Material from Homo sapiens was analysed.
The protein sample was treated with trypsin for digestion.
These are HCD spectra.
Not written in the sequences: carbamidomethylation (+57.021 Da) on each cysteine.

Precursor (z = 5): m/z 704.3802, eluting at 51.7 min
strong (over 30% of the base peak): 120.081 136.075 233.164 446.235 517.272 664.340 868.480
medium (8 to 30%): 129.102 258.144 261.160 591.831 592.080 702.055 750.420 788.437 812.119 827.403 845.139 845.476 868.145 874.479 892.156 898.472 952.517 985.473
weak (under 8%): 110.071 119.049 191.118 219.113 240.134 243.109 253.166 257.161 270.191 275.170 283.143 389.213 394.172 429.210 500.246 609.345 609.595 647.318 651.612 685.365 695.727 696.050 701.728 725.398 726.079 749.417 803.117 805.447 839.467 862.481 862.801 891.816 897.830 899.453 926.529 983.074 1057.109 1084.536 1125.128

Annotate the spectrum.
110.071 (H immonium), 120.081 (F immonium), 129.102 (y1-18), 136.075 (Y immonium), 191.118 (FA-28 internal), 219.113 (FA internal), 233.164 (a2), 243.109 (NQ internal), 257.161 (y2-18), 258.144 (y2-17), 261.160 (b2), 275.170 (y2), 389.213 (y3), 429.210 (y4-17), 446.235 (y4), 500.246 (y5-17), 517.272 (y5), 647.318 (y6-17), 664.340 (y6), 685.365 (b11^2), 749.417 (b12^2), 750.420 (b18^3), 788.437 (b19^3), 812.119 (b20^3), 827.403 (y7), 845.139 (b21^3), 845.476 (b21^3+i), 897.830 (b23^3), 926.529 (b15^2), 983.074 (b16^2), 985.473 (y9), 1084.536 (y10), 1125.128 (b18^2)

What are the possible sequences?
FLEENKIKVMHKQLLLFHNAVSAYFAGNQK
Confidence in the match: almost certain, 99%
Alternatives: none

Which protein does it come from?
Arfaptin-2 (ARFIP2, P53365), residues 285 to 314.

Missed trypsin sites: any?
Yes: after K6, K8 and K12 (3 in all).

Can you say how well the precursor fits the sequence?
That is an error of -1.6 ppm, since the calculated m/z is 704.3814.